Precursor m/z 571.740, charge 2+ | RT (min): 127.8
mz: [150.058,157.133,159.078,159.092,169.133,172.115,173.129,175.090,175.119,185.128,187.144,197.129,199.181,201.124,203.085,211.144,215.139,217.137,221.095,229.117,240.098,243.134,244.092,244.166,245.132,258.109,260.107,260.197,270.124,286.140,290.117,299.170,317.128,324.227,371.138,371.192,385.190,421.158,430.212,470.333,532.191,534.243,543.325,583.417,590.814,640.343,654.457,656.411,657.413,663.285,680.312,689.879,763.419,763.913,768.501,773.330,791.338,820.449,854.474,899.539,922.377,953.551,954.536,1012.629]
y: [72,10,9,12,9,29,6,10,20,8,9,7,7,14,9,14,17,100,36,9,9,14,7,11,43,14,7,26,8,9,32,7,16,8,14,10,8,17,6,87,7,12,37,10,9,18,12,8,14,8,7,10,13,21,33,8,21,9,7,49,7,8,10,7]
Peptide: TGMMIEQMAM, near certain, 99%
Modified residues: none | Formula: C45H79N11O15S4 | Calculated mass: 1141.4640 Da | Share of listed intensity explained: 22% | Protein: Sulfide-quinone reductase (sqr, O67931) | Protein's organism: Aquifex aeolicus | Order taken from the database: T1-G2
What each peak is: 150.058 y1; 221.095 y2; 290.117 b3; 791.338 b7; 421.158 b4; 534.243 b5; 371.192 int(IEQ); 159.078 b2; 203.085 y2-H2O; 773.330 b7-H2O; 663.285 b6; 922.377 b8

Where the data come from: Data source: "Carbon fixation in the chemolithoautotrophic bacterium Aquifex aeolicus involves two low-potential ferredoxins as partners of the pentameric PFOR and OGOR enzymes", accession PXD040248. Organism of origin: Aquifex aeolicus. Sample conditions: strain: VF5; material: cells; medium: SME mineral medium with thiosulfate under H2/CO2; time: late exponential phase; extract: total protein extract (5% SDS), S-Trap digestion. Proteins were subjected to digestion with trypsin. Acquisition details: instrument Q Exactive, fragmentation HCD.